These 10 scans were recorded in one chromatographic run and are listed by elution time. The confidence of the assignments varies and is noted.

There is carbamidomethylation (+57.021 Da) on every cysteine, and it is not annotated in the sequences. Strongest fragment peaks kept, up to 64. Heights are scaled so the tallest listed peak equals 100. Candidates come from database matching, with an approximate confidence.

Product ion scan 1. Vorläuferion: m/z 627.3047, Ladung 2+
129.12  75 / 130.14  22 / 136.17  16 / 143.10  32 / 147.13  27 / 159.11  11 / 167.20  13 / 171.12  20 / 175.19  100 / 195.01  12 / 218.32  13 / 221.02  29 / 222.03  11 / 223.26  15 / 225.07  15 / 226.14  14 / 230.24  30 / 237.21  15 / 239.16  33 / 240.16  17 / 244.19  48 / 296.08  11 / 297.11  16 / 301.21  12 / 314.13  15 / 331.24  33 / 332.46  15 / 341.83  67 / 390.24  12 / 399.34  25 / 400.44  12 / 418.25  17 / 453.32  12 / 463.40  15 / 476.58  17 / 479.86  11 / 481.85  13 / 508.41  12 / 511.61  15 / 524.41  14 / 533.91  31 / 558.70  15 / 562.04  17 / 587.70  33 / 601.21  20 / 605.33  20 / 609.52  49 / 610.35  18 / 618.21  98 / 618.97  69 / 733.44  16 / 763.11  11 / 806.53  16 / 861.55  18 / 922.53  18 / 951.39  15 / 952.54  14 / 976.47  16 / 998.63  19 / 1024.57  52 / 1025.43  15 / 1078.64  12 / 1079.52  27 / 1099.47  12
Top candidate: DIEYWTDLAK
Probability: 25%
Other contenders: other (confidence 75%)
Peak labels: 129.12 is y1-H2O; 136.17 is immonium Y; 147.13 is y1; 159.11 is immonium W; 218.32 is y2; 314.13 is y3-NH3; 331.24 is y3; 618.21 is precursor-H2O^2; 733.44 is y6

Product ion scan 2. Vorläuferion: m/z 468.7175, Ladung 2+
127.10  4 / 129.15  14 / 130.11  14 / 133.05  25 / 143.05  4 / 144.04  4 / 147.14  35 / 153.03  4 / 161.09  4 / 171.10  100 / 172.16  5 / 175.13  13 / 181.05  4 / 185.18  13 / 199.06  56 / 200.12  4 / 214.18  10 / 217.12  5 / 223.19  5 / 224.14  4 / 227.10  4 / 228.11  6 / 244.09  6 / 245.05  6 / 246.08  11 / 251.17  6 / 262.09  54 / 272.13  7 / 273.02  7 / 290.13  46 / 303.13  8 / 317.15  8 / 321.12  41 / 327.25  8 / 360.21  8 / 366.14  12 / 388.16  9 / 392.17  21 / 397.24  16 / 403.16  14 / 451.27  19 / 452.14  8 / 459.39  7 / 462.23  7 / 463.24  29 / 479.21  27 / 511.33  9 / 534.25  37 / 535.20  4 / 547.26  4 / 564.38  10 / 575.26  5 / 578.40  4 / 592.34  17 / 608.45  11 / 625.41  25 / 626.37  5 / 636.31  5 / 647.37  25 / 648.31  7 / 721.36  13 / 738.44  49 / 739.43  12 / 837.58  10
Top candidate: TDTSELDR
Probability: 30%
Other contenders: other (confidence 70%)
Peak labels: 175.13 is y1; 199.06 is b2-H2O; 217.12 is b2; 272.13 is y2-H2O; 290.13 is y2 or a3; 403.16 is y3; 534.25 is b5; 535.20 is b5 isotope; 647.37 is b6; 648.31 is b6 isotope

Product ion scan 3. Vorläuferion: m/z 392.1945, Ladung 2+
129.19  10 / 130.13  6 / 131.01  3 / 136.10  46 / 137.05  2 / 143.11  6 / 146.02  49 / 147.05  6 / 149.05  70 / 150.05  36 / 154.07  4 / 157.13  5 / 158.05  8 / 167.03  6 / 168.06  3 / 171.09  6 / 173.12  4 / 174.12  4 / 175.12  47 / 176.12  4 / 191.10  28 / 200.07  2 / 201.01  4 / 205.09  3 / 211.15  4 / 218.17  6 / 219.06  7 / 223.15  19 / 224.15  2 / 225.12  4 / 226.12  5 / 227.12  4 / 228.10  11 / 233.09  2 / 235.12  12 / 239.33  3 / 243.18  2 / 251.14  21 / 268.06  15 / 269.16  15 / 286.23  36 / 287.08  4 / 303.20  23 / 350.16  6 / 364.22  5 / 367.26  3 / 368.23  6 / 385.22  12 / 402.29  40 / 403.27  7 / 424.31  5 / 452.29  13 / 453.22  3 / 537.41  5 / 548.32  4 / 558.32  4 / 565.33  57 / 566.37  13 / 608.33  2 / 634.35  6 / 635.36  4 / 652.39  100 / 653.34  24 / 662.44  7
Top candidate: unassigned

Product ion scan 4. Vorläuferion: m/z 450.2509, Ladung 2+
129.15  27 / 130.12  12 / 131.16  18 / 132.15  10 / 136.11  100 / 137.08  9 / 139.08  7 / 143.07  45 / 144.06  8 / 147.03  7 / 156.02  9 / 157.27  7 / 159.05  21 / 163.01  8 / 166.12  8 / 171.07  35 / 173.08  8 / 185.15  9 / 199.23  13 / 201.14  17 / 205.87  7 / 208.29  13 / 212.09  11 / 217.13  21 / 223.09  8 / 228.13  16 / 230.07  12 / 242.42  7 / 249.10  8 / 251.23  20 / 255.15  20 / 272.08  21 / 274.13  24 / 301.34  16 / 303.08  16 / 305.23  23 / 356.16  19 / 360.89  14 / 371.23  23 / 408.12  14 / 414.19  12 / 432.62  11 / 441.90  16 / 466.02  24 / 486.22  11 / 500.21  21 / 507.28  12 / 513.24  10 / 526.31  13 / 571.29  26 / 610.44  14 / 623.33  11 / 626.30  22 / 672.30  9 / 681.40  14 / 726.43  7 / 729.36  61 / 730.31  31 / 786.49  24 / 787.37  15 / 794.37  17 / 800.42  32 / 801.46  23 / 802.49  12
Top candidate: AGTGPEIVR
Probability: 30%
Other contenders: other (confidence 70%)
Peak labels: 129.15 is b2; 212.09 is b3-H2O; 230.07 is b3; 274.13 is y2; 513.24 is b6; 626.30 is b7

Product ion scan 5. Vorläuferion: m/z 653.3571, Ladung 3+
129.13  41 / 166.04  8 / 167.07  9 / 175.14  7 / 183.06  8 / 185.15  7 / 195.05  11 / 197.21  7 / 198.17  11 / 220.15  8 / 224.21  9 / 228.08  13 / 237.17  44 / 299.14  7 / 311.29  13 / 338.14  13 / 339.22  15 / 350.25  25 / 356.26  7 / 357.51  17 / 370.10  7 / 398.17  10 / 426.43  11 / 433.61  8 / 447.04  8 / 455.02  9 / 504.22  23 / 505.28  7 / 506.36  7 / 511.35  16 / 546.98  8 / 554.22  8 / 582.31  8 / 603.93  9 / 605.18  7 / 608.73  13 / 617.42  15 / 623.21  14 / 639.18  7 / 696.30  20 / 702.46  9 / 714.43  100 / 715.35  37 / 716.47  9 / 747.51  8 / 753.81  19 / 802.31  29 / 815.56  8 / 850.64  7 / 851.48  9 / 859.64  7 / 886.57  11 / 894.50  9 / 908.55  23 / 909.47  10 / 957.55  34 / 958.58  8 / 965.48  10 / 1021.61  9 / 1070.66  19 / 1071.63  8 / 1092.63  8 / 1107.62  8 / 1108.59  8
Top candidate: KLNPNGGAIALGHPLGGSGAR isolated at M+1
Probability: 90%
Mods: none
Peak labels: 175.14 is y1; 224.21 is b2-H2O or y5^2; 339.22 is b3-NH3; 356.26 is b3; 426.43 is y9^2 or y14^3; 433.61 is b9^2; 455.02 is y10^2; 504.22 is y6; 505.28 is y6 isotope; 511.35 is y11^2; 546.98 is y12^2; 554.22 is b12^2; 617.42 is y7; 639.18 is y14^2; 696.30 is y16^2 or y8-H2O; 714.43 is y8; 715.35 is y8 isotope; 851.48 is y9; 908.55 is y10; 909.47 is y10 isotope; 1021.61 is y11; 1092.63 is y12

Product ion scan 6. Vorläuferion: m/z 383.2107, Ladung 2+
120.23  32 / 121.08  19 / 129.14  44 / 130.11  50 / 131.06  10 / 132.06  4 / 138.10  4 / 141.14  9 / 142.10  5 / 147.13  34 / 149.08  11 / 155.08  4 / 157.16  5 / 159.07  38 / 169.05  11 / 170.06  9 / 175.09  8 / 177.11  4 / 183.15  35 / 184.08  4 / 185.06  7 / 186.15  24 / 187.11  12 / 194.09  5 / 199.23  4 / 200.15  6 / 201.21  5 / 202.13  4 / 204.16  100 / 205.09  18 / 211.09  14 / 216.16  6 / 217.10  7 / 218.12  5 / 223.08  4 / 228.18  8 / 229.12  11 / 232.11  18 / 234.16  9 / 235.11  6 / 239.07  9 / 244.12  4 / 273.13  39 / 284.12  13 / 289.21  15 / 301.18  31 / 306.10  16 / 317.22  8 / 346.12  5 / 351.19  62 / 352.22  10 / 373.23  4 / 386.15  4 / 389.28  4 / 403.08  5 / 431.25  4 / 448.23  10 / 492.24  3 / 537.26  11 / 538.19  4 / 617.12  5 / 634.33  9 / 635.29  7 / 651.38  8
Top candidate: no confident match

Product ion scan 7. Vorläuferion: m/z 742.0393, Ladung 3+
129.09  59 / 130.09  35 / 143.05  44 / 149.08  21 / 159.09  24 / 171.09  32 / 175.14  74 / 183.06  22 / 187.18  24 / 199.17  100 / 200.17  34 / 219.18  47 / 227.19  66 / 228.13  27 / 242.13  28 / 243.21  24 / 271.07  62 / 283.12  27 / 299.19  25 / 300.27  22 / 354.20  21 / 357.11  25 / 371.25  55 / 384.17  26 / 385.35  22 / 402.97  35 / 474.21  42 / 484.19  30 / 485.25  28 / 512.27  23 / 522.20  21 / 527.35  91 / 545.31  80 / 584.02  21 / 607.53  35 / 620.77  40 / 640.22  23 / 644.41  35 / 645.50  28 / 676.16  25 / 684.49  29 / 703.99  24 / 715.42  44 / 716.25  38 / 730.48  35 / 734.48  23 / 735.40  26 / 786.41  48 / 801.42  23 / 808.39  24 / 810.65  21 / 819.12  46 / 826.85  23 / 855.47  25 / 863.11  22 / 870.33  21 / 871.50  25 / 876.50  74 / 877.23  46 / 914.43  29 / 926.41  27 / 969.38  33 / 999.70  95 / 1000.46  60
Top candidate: SAPAAEVSYGAHIDTNTPPGLR
Probability: 55%
Other contenders: LGFGTMRFTGRGIWGEPADR (confidence 10%); other (confidence 35%)
Different peptides fit this precursor.
Peak labels, assuming the first: 159.09 is b2; 175.14 is y1; 299.19 is a4; 527.35 is b6; 640.22 is y6; 855.47 is y8; 876.50 is b9; 914.43 is y17^2; 969.38 is b20^2

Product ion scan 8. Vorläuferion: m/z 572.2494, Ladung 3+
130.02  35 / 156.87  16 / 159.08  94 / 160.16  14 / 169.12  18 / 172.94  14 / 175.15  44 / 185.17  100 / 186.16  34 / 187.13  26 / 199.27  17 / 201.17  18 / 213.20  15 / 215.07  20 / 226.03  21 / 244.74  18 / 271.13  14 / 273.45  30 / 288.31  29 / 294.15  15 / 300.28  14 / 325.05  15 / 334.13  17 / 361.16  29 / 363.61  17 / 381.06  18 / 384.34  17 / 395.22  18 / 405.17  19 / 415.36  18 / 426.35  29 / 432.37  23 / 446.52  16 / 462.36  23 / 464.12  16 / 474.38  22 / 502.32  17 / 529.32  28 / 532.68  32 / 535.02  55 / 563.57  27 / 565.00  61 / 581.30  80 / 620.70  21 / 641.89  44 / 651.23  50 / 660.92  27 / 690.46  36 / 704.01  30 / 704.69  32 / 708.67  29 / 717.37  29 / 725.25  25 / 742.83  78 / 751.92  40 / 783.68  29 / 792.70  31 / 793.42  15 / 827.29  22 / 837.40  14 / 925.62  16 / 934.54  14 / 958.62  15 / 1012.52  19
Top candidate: unassigned

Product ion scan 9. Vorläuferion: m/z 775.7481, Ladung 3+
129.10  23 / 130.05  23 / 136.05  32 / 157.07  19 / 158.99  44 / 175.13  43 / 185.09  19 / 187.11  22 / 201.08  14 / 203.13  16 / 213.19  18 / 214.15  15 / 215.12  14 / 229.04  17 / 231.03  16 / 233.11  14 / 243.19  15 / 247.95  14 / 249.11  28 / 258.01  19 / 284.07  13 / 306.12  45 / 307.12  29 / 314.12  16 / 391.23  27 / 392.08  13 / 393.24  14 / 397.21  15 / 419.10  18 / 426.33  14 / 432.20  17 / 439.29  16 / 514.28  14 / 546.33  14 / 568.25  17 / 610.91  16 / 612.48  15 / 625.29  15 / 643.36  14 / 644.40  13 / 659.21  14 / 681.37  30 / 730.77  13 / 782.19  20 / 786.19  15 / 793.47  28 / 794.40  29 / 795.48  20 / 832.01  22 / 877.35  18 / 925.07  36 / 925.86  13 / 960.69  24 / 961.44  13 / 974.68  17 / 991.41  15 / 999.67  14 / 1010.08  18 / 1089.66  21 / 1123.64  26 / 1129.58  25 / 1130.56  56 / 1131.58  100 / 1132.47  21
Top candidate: unidentified

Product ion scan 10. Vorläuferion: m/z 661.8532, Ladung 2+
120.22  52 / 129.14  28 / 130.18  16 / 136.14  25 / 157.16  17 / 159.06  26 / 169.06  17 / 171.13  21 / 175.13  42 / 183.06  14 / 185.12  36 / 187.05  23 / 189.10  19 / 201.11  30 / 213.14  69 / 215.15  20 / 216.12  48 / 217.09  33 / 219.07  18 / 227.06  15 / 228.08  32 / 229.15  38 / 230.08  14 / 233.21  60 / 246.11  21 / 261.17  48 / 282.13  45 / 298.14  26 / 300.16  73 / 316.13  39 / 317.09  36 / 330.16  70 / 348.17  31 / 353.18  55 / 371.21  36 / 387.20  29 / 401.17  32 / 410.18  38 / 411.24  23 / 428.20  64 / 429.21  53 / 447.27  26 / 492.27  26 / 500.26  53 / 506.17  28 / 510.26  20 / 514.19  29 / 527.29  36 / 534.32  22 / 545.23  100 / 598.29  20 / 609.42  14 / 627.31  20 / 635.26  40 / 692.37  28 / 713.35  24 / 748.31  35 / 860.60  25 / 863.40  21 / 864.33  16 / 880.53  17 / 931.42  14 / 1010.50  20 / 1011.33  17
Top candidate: FLSVIAFPDSQV
Probability: 95%
Mods: none
Organism: Mycolicibacterium smegmatis
Peak labels: 228.08 is y2-H2O; 233.21 is a2; 246.11 is y2; 261.17 is b2; 330.16 is b3-H2O; 348.17 is b3; 447.27 is b4; 545.23 is y5; 692.37 is y6

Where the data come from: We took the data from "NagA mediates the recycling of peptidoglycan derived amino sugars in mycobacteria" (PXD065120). Organism of origin: Mycolicibacterium smegmatis. Experimental condition: material: whole cells; medium: Middlebrook 7H9; time: mid-exponential phase (OD600 0.8); genotype: nagA deletion mutant. Digest: trypsin. Source instrument: Orbitrap Fusion. Fragment m/z values are accurate only to about 0.5.